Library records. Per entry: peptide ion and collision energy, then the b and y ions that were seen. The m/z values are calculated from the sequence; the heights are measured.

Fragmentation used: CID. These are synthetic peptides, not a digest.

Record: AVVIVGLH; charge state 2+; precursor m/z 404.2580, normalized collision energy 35
156.08/0.010 <y1>
171.11/0.350 <b2>
213.13/0.050 <y4++>
269.16/0.030 <y2>
270.18/0.250 <b3>
319.21/0.350 <y6++>
326.18/0.280 <y3>
368.74/0.010 <y7++>
383.27/0.200 <b4>
425.25/0.330 <y4>
482.33/0.240 <b5>
538.33/0.470 <y5>
539.36/0.140 <b6>
637.40/1.000 <y6>
652.44/0.010 <b7>

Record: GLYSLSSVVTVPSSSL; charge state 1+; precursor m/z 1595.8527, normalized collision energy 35
490.25/0.083 <y5>
621.32/0.042 <b6>
789.44/0.375 <y8>
807.42/0.083 <b8>
888.50/0.583 <y9>
906.49/0.542 <b9>
975.54/0.083 <y10>
1007.54/0.208 <b10>
1062.57/0.042 <y11>
1106.61/1.000 <b11>
1377.73/0.042 <b14>
1464.76/0.083 <b15>

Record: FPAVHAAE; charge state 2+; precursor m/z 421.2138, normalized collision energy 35
148.06/0.080 <y1>
219.10/0.060 <y2>
245.13/0.090 <b2>
276.65/0.030 <b5++>
290.13/0.030 <y3>
299.15/0.020 <y6++>
312.17/0.100 <b6++>
316.17/0.020 <b3>
347.69/1.000 <b7++>
427.19/0.020 <y4>
526.26/0.030 <y5>
552.29/0.070 <b5>
597.30/0.330 <y6>
623.33/0.080 <b6>
694.35/0.290 <y7>

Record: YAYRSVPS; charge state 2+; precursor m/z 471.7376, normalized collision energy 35
203.10/0.600 <y2>
235.11/0.050 <b2>
370.69/0.030 <b6++>
419.22/0.190 <b7++>
545.30/0.020 <y5>
554.27/0.010 <b4>
641.30/0.010 <b5>
708.37/0.120 <y6>
740.37/1.000 <b6>

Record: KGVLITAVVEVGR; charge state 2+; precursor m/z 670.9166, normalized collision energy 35
232.14/0.030 <y2>
285.19/0.060 <b3>
331.21/0.160 <y3>
342.23/0.020 <b7++>
365.22/0.010 <y7++>
391.76/0.020 <b8++>
398.28/0.200 <b4>
441.29/0.020 <b9++>
460.25/0.110 <y4>
472.28/0.010 <y9++>
505.82/0.030 <b10++>
511.36/0.380 <b5>
528.82/0.020 <y10++>
555.35/0.030 <b11++>
559.32/0.200 <y5>
578.36/0.050 <y11++>
612.41/0.110 <b6>
658.39/0.290 <y6>
683.45/0.120 <b7>
729.43/0.340 <y7>
782.51/0.120 <b8>
830.47/1.000 <y8>
881.58/0.060 <b9>
943.56/0.500 <y9>
1010.62/0.120 <b10>
1056.64/0.270 <y10>
1109.69/0.020 <b11>
1155.71/0.050 <y11>
1166.71/0.040 <b12>
1212.73/0.270 <y12>

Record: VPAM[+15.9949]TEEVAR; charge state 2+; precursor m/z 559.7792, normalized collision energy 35
175.12/0.020 <y1>
197.13/0.020 <b2>
246.16/0.020 <y2>
268.17/0.020 <b3>
345.22/0.030 <y3>
415.20/0.030 <b4>
426.20/0.020 <y7++>
461.72/0.030 <y8++>
474.27/0.050 <y4>
510.24/1.000 <y9++>
516.25/0.040 <b5>
603.31/0.050 <y5>
645.29/0.020 <b6>
704.36/0.110 <y6>
774.33/0.030 <b7>
851.39/0.070 <y7>
873.40/0.020 <b8>
922.43/0.130 <y8>
944.44/0.020 <b9>
1019.48/0.020 <y9>

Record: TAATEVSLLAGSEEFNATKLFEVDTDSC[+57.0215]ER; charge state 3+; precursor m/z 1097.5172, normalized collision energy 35
464.19/0.040 <y3>
551.22/0.100 <y4>
555.72/0.070 <y9++>
573.29/0.060 <b6>
629.26/0.030 <y10++>
660.32/0.020 <b7>
666.25/0.050 <y5>
685.80/0.020 <y11++>
749.85/0.070 <y12++>
767.30/0.150 <y6>
773.40/0.070 <b8>
800.37/0.030 <y13++>
835.89/0.100 <y14++>
882.33/0.280 <y7>
886.49/0.100 <b9>
892.91/0.140 <y15++>
957.53/0.180 <b10>
960.98/0.080 <b19++>
966.44/0.090 <y16++>
981.39/0.260 <y8>
1014.55/0.110 <b11>
1017.52/0.120 <b20++>
1030.97/0.190 <y17++>
1101.58/0.010 <b12>
1110.44/0.160 <y9>
1139.00/0.320 <y19++>
1155.58/0.130 <b22++>
1167.51/1.000 <y20++>
1203.03/0.670 <y21++>
1205.11/0.180 <b23++>
1230.62/0.050 <b13>
1257.51/0.150 <y10>
1259.57/0.390 <y22++>
1262.63/0.110 <b24++>
1313.15/0.100 <b25++>
1316.12/0.060 <y23++>
1359.66/0.280 <b14>
1370.59/0.150 <y11>
1409.17/0.220 <y25++>
1414.18/0.040 <b27++>
1473.69/0.080 <y26++>
1494.19/0.030 <b28++>
1498.68/0.020 <y12>
1506.73/0.050 <b15>
1524.21/0.100 <y27++>
1558.72/0.050 <b29++>
1559.73/0.120 <y28++>
1595.25/0.010 <y29++>
1599.73/0.020 <y13>
1620.78/0.040 <b16>
1784.81/0.020 <y15>
1792.86/0.030 <b18>
1920.95/0.010 <b19>

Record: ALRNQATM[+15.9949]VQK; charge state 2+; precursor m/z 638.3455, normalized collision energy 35
275.17/0.200 <y2>
451.73/0.400 <b8++>
501.26/0.200 <b9++>
583.33/0.400 <b5>
622.32/0.600 <y5>
654.37/0.400 <b6>
755.42/0.400 <b7>
902.45/0.600 <b8>
1001.52/1.000 <b9>
1129.58/0.800 <b10>

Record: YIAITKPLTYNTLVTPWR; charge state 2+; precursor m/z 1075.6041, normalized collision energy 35
348.19/0.050 <b3>
458.25/0.030 <y3>
461.28/0.020 <b4>
559.30/0.070 <y4>
562.32/0.040 <b5>
658.37/0.020 <y5>
690.42/0.020 <b6>
730.90/0.030 <y12++>
771.45/0.020 <y6>
794.95/0.050 <y13++>
845.47/0.040 <y14++>
872.50/0.010 <y7>
900.56/0.020 <b8>
902.01/0.030 <y15++>
937.53/0.090 <y16++>
986.54/0.030 <y8>
1001.60/0.020 <b9>
1149.61/0.050 <y9>
1250.65/0.050 <y10>
1363.74/0.020 <y11>
1460.79/1.000 <y12>
1588.88/0.080 <y13>
1591.91/0.050 <b14>
1689.93/0.090 <y14>
1692.96/0.030 <b15>

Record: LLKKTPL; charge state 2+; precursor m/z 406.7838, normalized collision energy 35
132.10/0.024 <y1>
227.18/0.244 <b2>
229.15/0.281 <y2>
229.65/0.037 <y4++>
242.19/0.024 <b4++>
293.70/0.146 <y5++>
330.20/0.110 <y3>
341.24/0.219 <b6++>
350.24/0.561 <y6++>
355.27/0.049 <b3>
458.30/0.146 <y4>
483.37/0.085 <b4>
584.41/0.146 <b5>
586.39/1.000 <y5>
681.47/0.049 <b6>
699.48/0.171 <y6>